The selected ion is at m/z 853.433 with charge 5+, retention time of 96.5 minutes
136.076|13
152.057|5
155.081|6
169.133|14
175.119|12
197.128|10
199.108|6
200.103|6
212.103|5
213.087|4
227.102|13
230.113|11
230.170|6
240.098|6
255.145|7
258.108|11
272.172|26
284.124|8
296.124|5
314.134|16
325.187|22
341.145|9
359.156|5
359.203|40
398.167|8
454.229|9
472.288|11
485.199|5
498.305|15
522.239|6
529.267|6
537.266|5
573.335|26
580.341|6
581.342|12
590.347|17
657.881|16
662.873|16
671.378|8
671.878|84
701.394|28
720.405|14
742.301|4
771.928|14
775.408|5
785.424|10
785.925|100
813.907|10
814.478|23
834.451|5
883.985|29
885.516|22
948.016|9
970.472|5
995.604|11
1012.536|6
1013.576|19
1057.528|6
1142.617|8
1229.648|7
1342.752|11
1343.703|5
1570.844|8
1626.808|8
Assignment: [+304.2071]-EK[+304.2071]EPSYPMPVQETQAPESPGENSEQALQTLSPR, 99%
Modified residues: a TMTpro tag on the N-terminus and a TMTpro tag on K2 | Chemical formula: C171[13C]14H294N44[15N]4O64S | Calculated mass: 4262.1298 Da | Intensity explained: 88% | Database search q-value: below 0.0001 | Protein's organism: Homo sapiens | Precursor neutral mass: 4262.129 Da | Order taken from the database: E1-E3, P4-S5, T13-A15, P16-S18, P19-E21
Peak labels:
136.076|13 (Imm-Y)
152.057|5 (none)
155.081|6 (PG internal)
169.133|14 (PV-CO internal)
175.119|12 (y1)
197.128|10 (PV internal)
199.108|6 (EP-CO internal)
200.103|6 (QA internal)
212.103|5 (TQ-H2O internal)
213.087|4 (none)
227.102|13 (EP internal)
230.113|11 (TQ internal)
230.170|6 (none)
240.098|6 (QE-H2O internal)
255.145|7 (y2-NH3)
258.108|11 (QE internal)
272.172|26 (y2)
284.124|8 (PGE internal)
296.124|5 (EPS-H2O internal)
314.134|16 (EPS internal)
325.187|22 (PVQ internal)
341.145|9 (QET-H2O internal)
359.156|5 (QET internal)
359.203|40 (y3)
398.167|8 (PGEN internal)
454.229|9 (PVQE internal)
472.288|11 (y4)
485.199|5 (PGENS internal)
498.305|15 (b3++)
522.239|6 (none)
529.267|6 (none)
537.266|5 (none)
573.335|26 (y5)
580.341|6 (none)
581.342|12 (b5-H2O++)
590.347|17 (b5++)
657.881|16 (none)
662.873|16 (b6-H2O++)
671.378|8 (none)
671.878|84 (b6++)
701.394|28 (y6)
720.405|14 (b7++)
742.301|4 (none)
771.928|14 (none)
775.408|5 (none)
785.424|10 (none)
785.925|100 (b8++)
813.907|10 (y15++)
814.478|23 (y7)
834.451|5 (b9++)
883.985|29 (b10++)
885.516|22 (y8)
948.016|9 (b11++)
970.472|5 (y18++)
995.604|11 (b3)
1012.536|6 (b12++)
1013.576|19 (y9)
1057.528|6 (none)
1142.617|8 (y10)
1229.648|7 (y11)
1342.752|11 (b6)
1343.703|5 (y12)
1570.844|8 (b8)
1626.808|8 (y15)

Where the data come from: The sample was taken from Homo sapiens. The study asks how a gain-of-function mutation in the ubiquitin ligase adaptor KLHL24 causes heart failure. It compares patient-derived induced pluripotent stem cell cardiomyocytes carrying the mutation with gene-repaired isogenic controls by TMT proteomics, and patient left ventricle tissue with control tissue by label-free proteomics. Peptides were produced with trypsin as the protease. Acquisition: HCD on Orbitrap Exploris 480.